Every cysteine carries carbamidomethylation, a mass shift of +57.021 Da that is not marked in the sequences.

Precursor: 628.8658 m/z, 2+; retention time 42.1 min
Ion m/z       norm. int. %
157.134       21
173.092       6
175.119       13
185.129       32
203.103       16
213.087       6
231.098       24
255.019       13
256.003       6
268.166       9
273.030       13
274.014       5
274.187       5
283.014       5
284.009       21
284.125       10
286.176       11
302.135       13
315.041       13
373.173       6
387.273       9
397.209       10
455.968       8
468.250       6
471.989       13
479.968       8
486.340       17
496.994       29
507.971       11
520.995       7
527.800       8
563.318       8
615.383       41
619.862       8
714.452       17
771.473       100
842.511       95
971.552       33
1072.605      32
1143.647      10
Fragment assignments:
* 157.134 = a2+
* 173.092 = AT internal
* 175.119 = y1+
* 185.129 = b2+
* 203.103 = TE-CO internal
* 213.087 = TE-H2O internal
* 231.098 = TE internal
* 268.166 = b3-H2O+
* 274.187 = y2+
* 284.125 = ATE-H2O internal
* 286.176 = b3+
* 302.135 = ATE internal
* 373.173 = ATEA internal
* 387.273 = y3+
* 397.209 = b4-H2O+
* 468.250 = b5-H2O+
* 486.340 = y4+
* 527.800 = y10-H2O++
* 563.318 = y11-H2O++
* 615.383 = y5+
* 619.862 = parent-H2O++
* 714.452 = y6+
* 771.473 = y7+
* 842.511 = y8+
* 971.552 = y9+
* 1072.605 = y10+
* 1143.647 = y11+
Best candidate: LATEAGVEVIVR
Assignment confidence: 99%
PTMs: none; Mass error: +2.7 ppm; Explained intensity: 79%; Taxon: Homo sapiens

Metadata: Taxonomy: Homo sapiens. Digested with trypsin. Fragmentation method: HCD.